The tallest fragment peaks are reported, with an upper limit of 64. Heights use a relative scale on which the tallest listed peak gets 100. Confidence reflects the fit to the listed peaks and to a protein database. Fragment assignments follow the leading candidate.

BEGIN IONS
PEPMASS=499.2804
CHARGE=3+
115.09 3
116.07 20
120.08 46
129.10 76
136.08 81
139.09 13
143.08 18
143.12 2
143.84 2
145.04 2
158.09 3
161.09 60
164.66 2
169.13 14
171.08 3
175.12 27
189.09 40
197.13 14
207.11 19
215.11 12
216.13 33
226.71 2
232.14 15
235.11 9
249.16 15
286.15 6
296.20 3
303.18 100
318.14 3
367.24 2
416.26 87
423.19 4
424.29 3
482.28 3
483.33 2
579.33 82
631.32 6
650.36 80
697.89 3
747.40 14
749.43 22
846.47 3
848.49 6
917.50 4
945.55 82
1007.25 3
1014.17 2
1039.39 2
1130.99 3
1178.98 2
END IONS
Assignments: y3 = 303.18; y4 = 416.26; y5 = 579.33; y9 = 945.55; Imm-Y = 136.08; y6 = 650.36; a2 = 161.09; Imm-F = 120.08; b2 = 189.09; int. SK = 216.13; y1 = 175.12; y7 = 749.43; int. SF-CO = 207.11; y2 = 232.14; int. PV = 197.13; int. PV-CO = 169.13; b7 = 747.40; y2-NH3 = 215.11; int. SF = 235.11; y3-NH3 = 286.15; y8 = 848.49; b9 = 917.50; b4 = 423.19; b2-H2O = 171.08; int. PVV = 296.20; b8 = 846.47; b3-H2O = 318.14; y13 2+ = 697.89; int. KPVV = 424.29; y1-NH3 = 158.09; int. PVVA = 367.24
First choice: TSFSKPVVAYIAGR
ID confidence: 99%
Theoretical neutral mass: 1494.8195 Da; Precursor error: -0.1 ppm; Explained intensity: 83%; Residues the ladder does not order: F3-S4

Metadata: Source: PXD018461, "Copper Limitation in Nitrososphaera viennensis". The biological material was derived from Nitrososphaera viennensis EN76. The sample: strain: EN76; material: cells; treatment: copper limitation (TETA chelator); time: 13 days; extract: TRIzol protein extract. Peptides were generated by digestion with trypsin. The instrument used was Q Exactive Plus. Fragment peaks have been charge-reduced to 1+ wherever their charge could be determined.